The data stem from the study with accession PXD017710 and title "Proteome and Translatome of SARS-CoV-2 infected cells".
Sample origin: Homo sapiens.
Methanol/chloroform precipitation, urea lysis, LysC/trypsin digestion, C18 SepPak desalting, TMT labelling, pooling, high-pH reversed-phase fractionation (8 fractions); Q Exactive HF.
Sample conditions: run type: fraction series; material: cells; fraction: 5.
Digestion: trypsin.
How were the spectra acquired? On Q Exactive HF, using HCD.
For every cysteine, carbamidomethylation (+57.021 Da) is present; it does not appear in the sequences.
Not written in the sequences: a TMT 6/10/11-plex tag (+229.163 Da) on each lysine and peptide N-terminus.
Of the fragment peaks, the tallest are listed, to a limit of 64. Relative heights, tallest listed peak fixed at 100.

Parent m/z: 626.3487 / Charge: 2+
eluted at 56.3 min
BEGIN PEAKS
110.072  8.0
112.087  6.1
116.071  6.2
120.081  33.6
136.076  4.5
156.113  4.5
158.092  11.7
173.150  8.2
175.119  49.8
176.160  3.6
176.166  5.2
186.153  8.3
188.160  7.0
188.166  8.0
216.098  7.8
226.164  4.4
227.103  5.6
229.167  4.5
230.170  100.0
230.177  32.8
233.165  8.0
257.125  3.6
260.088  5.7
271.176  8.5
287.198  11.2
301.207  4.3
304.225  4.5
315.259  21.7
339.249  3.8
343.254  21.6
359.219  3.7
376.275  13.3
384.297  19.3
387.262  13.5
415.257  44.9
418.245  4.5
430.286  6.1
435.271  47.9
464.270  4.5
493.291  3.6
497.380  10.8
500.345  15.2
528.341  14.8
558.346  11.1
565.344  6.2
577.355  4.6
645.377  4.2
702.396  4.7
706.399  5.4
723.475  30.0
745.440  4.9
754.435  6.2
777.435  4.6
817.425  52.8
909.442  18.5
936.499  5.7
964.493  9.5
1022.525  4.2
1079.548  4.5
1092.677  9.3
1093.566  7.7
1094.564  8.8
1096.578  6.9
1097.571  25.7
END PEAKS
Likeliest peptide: ISQSGDFLR
Estimated confidence: 0.99
PTMs: only the fixed ones; Mass error: +0.5 ppm; Share of listed intensity explained: 50%; Cleavages seen: 8 of 8; Residues the ladder does not order: none
Ion assignments: 112.087 (imm. R-17) | 120.081 (imm. F) | 158.092 (y1-17) | 175.119 (y1) | 230.170 (tag ion) | 260.088 (SGD internal) | 271.176 (y2-17) | 315.259 (a1) | 343.254 (b1) | 418.245 (y3-17) | 430.286 (b2) | 435.271 (y3) | 558.346 (b3) | 645.377 (b4) | 702.396 (b5) | 817.425 (b6) | 909.442 (y8) | 936.499 (a7) | 964.493 (b7)